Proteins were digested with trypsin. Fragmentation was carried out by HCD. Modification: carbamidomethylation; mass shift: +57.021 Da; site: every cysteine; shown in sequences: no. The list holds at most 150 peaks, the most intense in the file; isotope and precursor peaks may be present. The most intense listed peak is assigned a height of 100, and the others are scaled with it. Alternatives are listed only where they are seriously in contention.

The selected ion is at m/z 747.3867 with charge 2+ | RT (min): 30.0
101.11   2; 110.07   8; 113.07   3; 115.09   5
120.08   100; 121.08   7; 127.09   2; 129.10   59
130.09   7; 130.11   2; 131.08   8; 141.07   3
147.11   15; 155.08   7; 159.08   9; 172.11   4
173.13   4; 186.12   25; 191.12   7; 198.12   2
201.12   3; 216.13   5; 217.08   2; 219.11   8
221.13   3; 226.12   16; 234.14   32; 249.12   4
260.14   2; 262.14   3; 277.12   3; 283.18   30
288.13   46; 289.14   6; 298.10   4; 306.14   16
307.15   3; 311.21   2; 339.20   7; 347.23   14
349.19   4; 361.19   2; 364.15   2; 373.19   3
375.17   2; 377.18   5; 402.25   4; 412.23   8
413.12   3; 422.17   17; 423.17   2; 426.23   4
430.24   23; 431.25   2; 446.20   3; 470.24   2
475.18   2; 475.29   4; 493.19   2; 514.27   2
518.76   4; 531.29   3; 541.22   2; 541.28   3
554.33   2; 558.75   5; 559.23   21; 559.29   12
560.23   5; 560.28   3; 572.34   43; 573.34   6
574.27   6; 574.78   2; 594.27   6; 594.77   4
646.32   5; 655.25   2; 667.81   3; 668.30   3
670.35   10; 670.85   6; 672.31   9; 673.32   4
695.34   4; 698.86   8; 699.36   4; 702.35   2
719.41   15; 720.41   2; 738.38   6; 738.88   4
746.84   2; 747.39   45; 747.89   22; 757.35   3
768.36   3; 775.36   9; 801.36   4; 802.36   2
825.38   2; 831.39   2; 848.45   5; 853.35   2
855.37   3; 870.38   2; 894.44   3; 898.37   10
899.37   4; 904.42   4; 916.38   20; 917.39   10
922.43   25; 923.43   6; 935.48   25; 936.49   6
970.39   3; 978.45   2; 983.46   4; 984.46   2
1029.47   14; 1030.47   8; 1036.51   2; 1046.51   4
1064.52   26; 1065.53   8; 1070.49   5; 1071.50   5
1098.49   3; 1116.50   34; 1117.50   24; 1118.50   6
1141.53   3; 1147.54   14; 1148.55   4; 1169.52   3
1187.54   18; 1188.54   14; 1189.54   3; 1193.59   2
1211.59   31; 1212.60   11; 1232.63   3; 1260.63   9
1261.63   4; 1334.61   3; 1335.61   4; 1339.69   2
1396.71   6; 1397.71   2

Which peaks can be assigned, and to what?
- y1, 147.11
- y2, 234.14
- y3, 347.23
- y4, 475.29
- y5, 572.34
- y6, 719.41
- y7, 848.45
- y8, 935.48
- y9, 1064.52
- y10, 1211.59
- y11, 1339.69
- y11^2, 670.35
- y12, 1396.71
- y12^2, 698.86
- b2, 155.08
- b3, 283.18
- b4, 430.24
- b5, 559.29
- b6, 646.32
- b7, 775.36
- b8, 922.43
- b10, 1147.54
- b10^2, 574.27
- b11, 1260.63
- y1-H2O, 129.10
- y1-NH3, 130.09
- y2-H2O, 216.13
- y5-H2O, 554.33
- y9-H2O, 1046.51
- y10-H2O, 1193.59
- b4-H2O, 412.23
- b5-H2O, 541.28
- b7-H2O, 757.35
- b8-H2O, 904.42
- a2, 127.09
- a4, 402.25
- a5, 531.29
- a8, 894.44
- a11, 1232.63
- precursor-H2O^2, 738.38
- precursor^2, 747.39
- int. IS-CO, 173.13
- int. GK, 186.12
- int. PQ-CO, 198.12
- int. IS, 201.12
- int. ES, 217.08
- int. PQ, 226.12
- int. FE-CO, 249.12
- int. FE, 277.12
- int. PQI, 339.20
- int. FES, 364.15
- int. FPQ, 373.19
- int. PQIS, 426.23
- int. FESE, 493.19
- imm(K), 101.11
- imm(F), 120.08
- imm(F)+i, 121.08
- y1-H2O+i, 130.11
- b4+i, 431.25
- y5+i, 573.34
- b10^2+i, 574.78
- y11^2+i, 670.85
- y12^2+i, 699.36
- y6+i, 720.41
- precursor-H2O^2+i, 738.88
- precursor^2+i, 747.89
- b8+i, 923.43
- y8+i, 936.49
- y9+i, 1065.53
- b10+i, 1148.55
- y10+i, 1212.60
- b11+i, 1261.63
- y12+i, 1397.71

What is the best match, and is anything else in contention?
PGKFESEFPQISK (99%)

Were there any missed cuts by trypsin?
The peptide has 1, after K3.

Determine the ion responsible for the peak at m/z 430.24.
m/z: 430.24 | Ion: b4 | Description: the first 4 residues (PGKF), charge 1+